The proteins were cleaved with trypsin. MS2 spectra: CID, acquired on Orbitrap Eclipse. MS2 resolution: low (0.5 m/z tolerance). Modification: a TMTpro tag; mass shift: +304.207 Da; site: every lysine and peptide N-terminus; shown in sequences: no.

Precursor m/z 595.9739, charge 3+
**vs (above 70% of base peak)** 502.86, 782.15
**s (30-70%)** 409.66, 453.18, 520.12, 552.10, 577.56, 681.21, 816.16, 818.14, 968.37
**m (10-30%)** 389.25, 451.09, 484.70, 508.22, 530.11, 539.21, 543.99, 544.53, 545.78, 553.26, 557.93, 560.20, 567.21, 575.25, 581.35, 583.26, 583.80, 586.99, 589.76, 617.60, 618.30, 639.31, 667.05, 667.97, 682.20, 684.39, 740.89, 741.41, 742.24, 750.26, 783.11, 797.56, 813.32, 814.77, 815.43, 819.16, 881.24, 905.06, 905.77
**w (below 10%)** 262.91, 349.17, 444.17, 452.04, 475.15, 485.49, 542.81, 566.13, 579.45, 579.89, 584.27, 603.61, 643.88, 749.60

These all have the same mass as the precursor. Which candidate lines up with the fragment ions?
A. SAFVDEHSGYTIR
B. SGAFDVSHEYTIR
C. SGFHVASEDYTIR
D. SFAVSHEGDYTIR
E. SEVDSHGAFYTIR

Which one? B, SGAFDVSHEYTIR. Compare the matched b and y ions: 8 for A, 16 for B, 7 for C, 7 for D and 6 for E.

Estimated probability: 0.99
Peak assignments:
- y3, 389.25
- y6 2+, 409.66
- y7 2+, 453.18
- b7 2+, 484.70
- y8 2+, 502.86
- b3, 520.12
- y4, 552.10
- y9 2+, 560.20
- b9 2+, 617.60
- b4, 667.05
- y5, 681.21
- y5 isotope, 682.20
- b11 2+, 749.60
- b5, 782.15
- b5 isotope, 783.11
- y6, 818.14
- y6 isotope, 819.16
- b6, 881.24
- b7, 968.37